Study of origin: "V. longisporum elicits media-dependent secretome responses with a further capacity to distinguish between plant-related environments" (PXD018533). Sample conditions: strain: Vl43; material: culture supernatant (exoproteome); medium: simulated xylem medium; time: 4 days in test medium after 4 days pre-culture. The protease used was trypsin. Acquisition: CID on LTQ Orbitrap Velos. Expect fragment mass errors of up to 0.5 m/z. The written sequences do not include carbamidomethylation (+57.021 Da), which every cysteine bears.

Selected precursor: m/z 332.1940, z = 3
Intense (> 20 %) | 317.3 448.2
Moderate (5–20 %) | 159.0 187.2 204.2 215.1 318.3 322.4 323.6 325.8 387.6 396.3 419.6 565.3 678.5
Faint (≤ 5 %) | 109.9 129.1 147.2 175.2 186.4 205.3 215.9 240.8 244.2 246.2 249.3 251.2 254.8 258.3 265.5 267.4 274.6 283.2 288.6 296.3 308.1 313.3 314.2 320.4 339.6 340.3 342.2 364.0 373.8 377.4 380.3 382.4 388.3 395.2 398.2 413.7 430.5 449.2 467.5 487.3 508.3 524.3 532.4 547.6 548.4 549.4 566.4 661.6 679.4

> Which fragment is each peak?
147.2 = y1, 187.2 = y2-NH3, 204.2 = y2, 251.2 = b2, 254.8 = b4 2+, 283.2 = b5 2+, 317.3 = y3, 396.3 = b7 2+, 487.3 = y5, 508.3 = b4, 565.3 = b5, 566.4 = b5 isotope, 678.5 = b6, 679.4 = b6 isotope

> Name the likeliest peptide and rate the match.
  LHEQGILGK | near certain, 99%

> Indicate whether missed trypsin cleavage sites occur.
Zero.

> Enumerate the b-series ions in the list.
b2, b4, b5, b6 and b7.

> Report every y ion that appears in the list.
y1, y2, y3 and y5.

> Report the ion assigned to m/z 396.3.
The ion observed at m/z 396.3 is b7 2+. It represents the first 7 residues (LHEQGIL), charge 2+.